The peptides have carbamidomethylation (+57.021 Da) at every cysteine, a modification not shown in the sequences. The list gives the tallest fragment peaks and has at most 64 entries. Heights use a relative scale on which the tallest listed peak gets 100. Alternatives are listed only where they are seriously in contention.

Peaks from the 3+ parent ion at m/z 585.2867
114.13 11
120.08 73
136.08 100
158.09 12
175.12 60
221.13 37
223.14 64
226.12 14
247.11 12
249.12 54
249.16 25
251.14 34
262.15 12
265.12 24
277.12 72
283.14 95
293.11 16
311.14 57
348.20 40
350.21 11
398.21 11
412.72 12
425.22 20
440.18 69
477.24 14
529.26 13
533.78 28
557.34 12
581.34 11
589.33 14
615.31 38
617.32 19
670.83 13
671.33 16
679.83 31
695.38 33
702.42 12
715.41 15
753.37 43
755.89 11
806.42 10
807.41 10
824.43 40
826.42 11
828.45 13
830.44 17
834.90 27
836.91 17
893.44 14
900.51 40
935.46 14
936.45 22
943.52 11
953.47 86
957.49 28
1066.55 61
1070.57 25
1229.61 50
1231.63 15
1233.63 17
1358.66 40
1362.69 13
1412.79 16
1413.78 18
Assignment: [Dimethyl]-GYFEYIEENK[Dimethyl]YSR (prob. 0.90)
Modified residues: dimethylation on the N-terminus and dimethylation on K10; Chemical formula: C82H116N18O25; Calculated monoisotopic mass: 1752.8359 Da; Precursor error: +1.3 ppm; Bonds covered: 12 of 12; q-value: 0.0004; Protein match: Heterogeneous nuclear ribonucleoprotein U (Hnrnpu, Q8VEK3); Protein positions: 232-244; Species: Mus musculus; Precursor neutral mass: 1752.838 Da
Marked peaks: y1+ (175.12), y2+ (262.15), y3+ (425.22), y4+ (581.34), y5+ (695.38), y5++ (348.20), y6+ (824.43), y6++ (412.72), y7+ (953.47), y7++ (477.24), y8+ (1066.55), y8++ (533.78), y9+ (1229.61), y9++ (615.31), y10+ (1358.66), y10++ (679.83), y11++ (753.37), y12++ (834.90), b2+ (249.12), y1-NH3+ (158.09), y6-H2O+ (806.42), y7-H2O+ (935.46), y7-NH3+ (936.45), y10-H2O++ (670.83), a2+ (221.13), internal EY-CO (265.12), internal FE (277.12), internal YF-CO (283.14), internal EY (293.11), internal YF (311.14), internal YFE (440.18), imm F (120.08), imm Y (136.08), y10-H2O++ M+1 (671.33), y6-H2O+ M+1 (807.41)

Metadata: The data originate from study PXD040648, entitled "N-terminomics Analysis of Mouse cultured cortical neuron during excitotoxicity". Organism of origin: Mus musculus. Digest: trypsin. Tandem mass spectra were obtained on LTQ Orbitrap by means of HCD fragmentation.